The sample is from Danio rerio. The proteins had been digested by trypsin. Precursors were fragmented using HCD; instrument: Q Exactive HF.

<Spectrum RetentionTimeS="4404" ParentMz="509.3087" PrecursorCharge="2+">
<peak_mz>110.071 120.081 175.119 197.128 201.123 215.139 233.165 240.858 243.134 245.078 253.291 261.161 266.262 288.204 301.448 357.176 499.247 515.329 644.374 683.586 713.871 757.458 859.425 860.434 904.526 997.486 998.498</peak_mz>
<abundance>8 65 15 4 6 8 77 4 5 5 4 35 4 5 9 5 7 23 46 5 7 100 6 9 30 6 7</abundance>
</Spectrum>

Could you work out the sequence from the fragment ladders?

Charge 2+ and m/z 509.3087 put the neutral mass of the precursor at 1016.603 Da.

With water plus a proton (19.018) as the starting point, the y ladder from the C-terminus reads:
y1 175.119: +156.101 = R
y2 288.204: +113.085 = L/I
y4 515.329: +227.125 = perhaps A + R, or L/I + N, or Q + V (order unknown)
y5 644.374: +129.045 = E
y6 757.458: +113.084 = L/I
y7 904.526: +147.068 = F
Taking the last y ion from MH+ leaves 113.08 = L/I

So far the sequence reads LFLE[227.125 Da]LR, with masses in place of the unread parts. I and L are not distinguished.

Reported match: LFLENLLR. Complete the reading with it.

227.125 = NL (calculated 227.127)
The peptide's calculated mass is 1016.602 Da.

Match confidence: high, 99%
Explained peaks: 120.081 (imm F), 175.119 (y1), 215.139 (LE-28 internal), 233.165 (a2), 243.134 (LE internal), 261.161 (b2), 288.204 (y2), 357.176 (LEN internal), 515.329 (y4), 644.374 (y5), 757.458 (y6), 904.526 (y7)